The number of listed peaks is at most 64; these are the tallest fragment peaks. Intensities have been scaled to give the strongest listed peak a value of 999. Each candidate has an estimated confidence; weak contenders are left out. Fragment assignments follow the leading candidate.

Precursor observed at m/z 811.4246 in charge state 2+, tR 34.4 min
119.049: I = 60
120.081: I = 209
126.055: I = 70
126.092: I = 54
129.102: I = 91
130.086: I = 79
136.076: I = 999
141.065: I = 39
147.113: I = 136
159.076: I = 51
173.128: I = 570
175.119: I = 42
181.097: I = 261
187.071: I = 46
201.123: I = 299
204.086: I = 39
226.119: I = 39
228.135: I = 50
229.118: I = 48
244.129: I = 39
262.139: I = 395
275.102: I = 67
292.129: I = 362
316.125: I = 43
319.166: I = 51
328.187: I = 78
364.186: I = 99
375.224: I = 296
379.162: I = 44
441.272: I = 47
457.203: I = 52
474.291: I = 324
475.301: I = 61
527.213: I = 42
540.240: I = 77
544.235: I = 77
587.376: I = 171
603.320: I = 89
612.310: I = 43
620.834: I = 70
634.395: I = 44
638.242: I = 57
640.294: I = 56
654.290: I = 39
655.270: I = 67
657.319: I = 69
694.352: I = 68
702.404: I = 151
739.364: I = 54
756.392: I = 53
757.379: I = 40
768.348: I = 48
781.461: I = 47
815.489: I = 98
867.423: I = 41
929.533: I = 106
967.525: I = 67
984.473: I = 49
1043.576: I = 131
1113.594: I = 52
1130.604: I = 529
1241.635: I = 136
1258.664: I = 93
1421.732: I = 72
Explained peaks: 129.102 (y1-H2O), 130.086 (y1-NH3), 136.076 (Y immonium), 147.113 (y1), 173.128 (a2), 201.123 (b2), 228.135 (int. NL), 229.118 (int. LD), 244.129 (y2-H2O), 262.139 (y2), 292.129 (int. YQ), 316.125 (int. SNN), 328.187 (int. DIV), 364.186 (b3), 375.224 (y3), 379.162 (int. YQS), 441.272 (int. LDIV), 457.203 (int. NNLD), 474.291 (y4), 587.376 (y5), 620.834 (y11-H2O²⁺), 702.404 (y6), 815.489 (y7), 929.533 (y8), 1043.576 (y9), 1130.604 (y10), 1241.635 (y11-NH3), 1258.664 (y11), 1421.732 (y12)
Potential peptides: {"SLYQSNNLDIVIDK": "near certain, 99%"}
Modifications: none | Theoretical neutral mass: 1620.8359 Da | Bonds covered: 12 of 13 | Stretches of unproven order: S1-L2

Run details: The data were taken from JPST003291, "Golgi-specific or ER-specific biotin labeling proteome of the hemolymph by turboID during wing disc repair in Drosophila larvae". The sample derives from Drosophila melanogaster. Recorded for this sample: material: larval hemolymph; genotype: fat body Mgat2-V5-TurboID (Golgi-targeted); treatment: wing disc ablation. Digestion: trypsin. The mass spectrometer used was Q Exactive, with HCD as the fragmentation method.